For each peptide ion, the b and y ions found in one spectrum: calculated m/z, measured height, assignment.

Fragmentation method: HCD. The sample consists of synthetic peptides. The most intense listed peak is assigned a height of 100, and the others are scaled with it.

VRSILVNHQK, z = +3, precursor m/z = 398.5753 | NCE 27
147.113 : 5% = y1
206.619 : 4% = y3++
263.640 : 3% = y4++
275.171 : 9% = y2
285.192 : 2% = b5++
313.174 : 13% = y5++
343.209 : 9% = b3
412.230 : 21% = y3
456.293 : 96% = b4
526.273 : 53% = y4
569.377 : 100% = b5
625.342 : 38% = y5
668.445 : 14% = b6
738.426 : 3% = y6
782.488 : 12% = b7

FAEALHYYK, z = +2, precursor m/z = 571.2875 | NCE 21
147.113 : 22% = y1
219.113 : 85% = b2
310.176 : 21% = y2
348.155 : 32% = b3
397.713 : 2% = y6++
419.193 : 22% = b4
462.235 : 65% = y7++
473.239 : 29% = y3
497.753 : 49% = y8++
532.277 : 13% = b5
610.298 : 49% = y4
669.336 : 21% = b6
723.382 : 32% = y5
794.420 : 50% = y6
832.399 : 17% = b7
923.462 : 100% = y7
994.499 : 24% = y8
995.462 : 31% = b8

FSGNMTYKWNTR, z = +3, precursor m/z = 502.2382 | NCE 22
175.119 : 1% = y1
235.108 : 13% = b2
276.167 : 1% = y2
288.648 : 1% = y4++
292.129 : 1% = b3
352.696 : 1% = y5++
390.210 : 1% = y3
406.172 : 1% = b4
434.227 : 1% = y6++
484.751 : 3% = y7++
550.271 : 4% = y8++
576.289 : 4% = y4
607.293 : 3% = y9++
635.803 : 85% = y10++
679.320 : 100% = y11++
704.384 : 1% = y5
867.447 : 1% = y6
968.495 : 1% = y7
1099.535 : 1% = y8

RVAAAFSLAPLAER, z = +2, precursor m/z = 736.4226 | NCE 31
175.119 : 100% = y1
304.162 : 6% = y2
408.740 : 7% = b8++
585.336 : 19% = y5
656.373 : 12% = y6
703.389 : 9% = b7
816.473 : 12% = b8
856.489 : 14% = y8
887.510 : 75% = b9
1003.557 : 18% = y9
1074.594 : 11% = y10
1097.647 : 14% = b11
1145.631 : 13% = y11
1168.684 : 11% = b12
1216.668 : 19% = y12
1297.726 : 52% = b13
1315.737 : 39% = y13

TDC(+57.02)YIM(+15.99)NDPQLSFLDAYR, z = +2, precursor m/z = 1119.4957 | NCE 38
175.119 : 17% = y1
217.082 : 9% = b2
338.182 : 6% = y2
377.113 : 41% = b3
409.219 : 45% = y3
524.246 : 14% = y4
540.176 : 9% = b4
605.317 : 1% = y10++
637.330 : 9% = y5
653.260 : 4% = b5
784.399 : 13% = y6
871.431 : 23% = y7
984.515 : 13% = y8
1112.573 : 3% = y9
1209.626 : 100% = y10
1324.653 : 5% = y11
1438.696 : 7% = y12

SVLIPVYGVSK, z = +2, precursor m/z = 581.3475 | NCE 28
147.113 : 1% = y1
187.108 : 26% = b2
234.145 : 1% = y2
300.192 : 60% = b3
333.213 : 1% = y3
375.213 : 15% = y7++
390.235 : 2% = y4
413.276 : 8% = b4
431.755 : 2% = y8++
488.297 : 1% = y9++
553.298 : 5% = y5
652.366 : 1% = y6
749.419 : 100% = y7
862.503 : 13% = y8
975.587 : 20% = y9

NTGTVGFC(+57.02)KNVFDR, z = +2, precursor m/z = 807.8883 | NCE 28
175.119 : 29% = y1
216.098 : 25% = b2
273.119 : 8% = b3
290.146 : 6% = y2
374.167 : 24% = b4
437.214 : 19% = y3
473.235 : 5% = b5
530.257 : 1% = b6
536.283 : 7% = y4
543.263 : 3% = y8++
571.774 : 19% = y9++
621.308 : 21% = y10++
650.326 : 20% = y5
671.832 : 15% = y11++
677.325 : 3% = b7
700.343 : 55% = y12++
750.867 : 36% = y13++
778.421 : 15% = y6
938.451 : 30% = y7
965.451 : 3% = b9
1079.494 : 2% = b10
1085.520 : 22% = y8
1142.541 : 100% = y9
1178.562 : 6% = b11
1241.609 : 26% = y10
1325.631 : 1% = b12
1342.657 : 7% = y11
1399.679 : 14% = y12
1440.658 : 10% = b13

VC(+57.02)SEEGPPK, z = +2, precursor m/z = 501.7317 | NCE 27
147.113 : 4% = y1
244.166 : 3% = y2
260.106 : 33% = b2
341.218 : 6% = y3
347.138 : 1% = b3
398.240 : 11% = y4
452.197 : 56% = y8++
476.181 : 1% = b4
527.282 : 9% = y5
605.224 : 1% = b5
656.325 : 8% = y6
662.245 : 1% = b6
743.357 : 100% = y7
903.388 : 38% = y8

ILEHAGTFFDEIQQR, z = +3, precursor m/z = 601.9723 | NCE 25
175.119 : 25% = y1
227.175 : 31% = b2
272.664 : 7% = y4++
303.178 : 33% = y2
361.695 : 8% = b7++
394.698 : 6% = y6++
431.236 : 100% = y3
435.229 : 11% = b8++
468.233 : 16% = y7++
493.277 : 9% = b4
508.764 : 11% = b9++
544.320 : 71% = y4
564.314 : 12% = b5
566.277 : 35% = b10++
630.798 : 18% = b11++
673.363 : 60% = y5
687.340 : 16% = b12++
722.383 : 38% = b7
788.390 : 91% = y6
845.913 : 9% = y14++
869.452 : 65% = b8
935.458 : 24% = y7
1016.520 : 14% = b9
1131.547 : 13% = b10

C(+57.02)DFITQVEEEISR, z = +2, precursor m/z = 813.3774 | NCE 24
175.119 : 4% = y1
262.151 : 12% = y2
276.065 : 26% = b2
375.235 : 6% = y3
423.133 : 70% = b3
504.278 : 7% = y4
536.217 : 23% = b4
545.772 : 2% = y9++
633.320 : 8% = y5
637.265 : 9% = b5
675.849 : 4% = y11++
762.363 : 33% = y6
765.324 : 5% = b6
861.431 : 27% = y7
864.392 : 9% = b7
989.490 : 30% = y8
993.435 : 1% = b8
1090.537 : 100% = y9
1122.477 : 1% = b9
1203.622 : 25% = y10
1251.520 : 2% = b10
1350.690 : 13% = y11
1364.604 : 2% = b11

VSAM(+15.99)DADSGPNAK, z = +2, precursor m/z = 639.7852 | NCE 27
147.113 : 9% = y1
187.108 : 18% = b2
218.150 : 8% = y2
258.145 : 13% = b3
332.193 : 2% = y3
405.180 : 21% = b4
429.246 : 15% = y4
486.267 : 24% = y5
511.216 : 50% = y10++
520.207 : 9% = b5
546.735 : 92% = y11++
573.299 : 36% = y6
590.251 : 50% = y12++
591.244 : 6% = b6
688.326 : 53% = y7
706.271 : 10% = b7
759.363 : 39% = y8
793.303 : 3% = b8
850.325 : 4% = b9
874.390 : 100% = y9
1021.425 : 40% = y10
1061.420 : 3% = b11
1092.463 : 28% = y11
1132.458 : 4% = b12
1179.495 : 20% = y12

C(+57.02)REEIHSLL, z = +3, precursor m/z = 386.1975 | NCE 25
132.102 : 30% = y1
159.073 : 1% = b2++
223.594 : 1% = b3++
245.186 : 1% = y2
288.116 : 1% = b4++
317.139 : 1% = b2
413.187 : 52% = b6++
446.182 : 2% = b3
456.703 : 100% = b7++
469.277 : 1% = y4
513.245 : 13% = b8++
575.224 : 8% = b4
582.361 : 1% = y5
688.308 : 21% = b5
825.367 : 1% = b6
912.399 : 1% = b7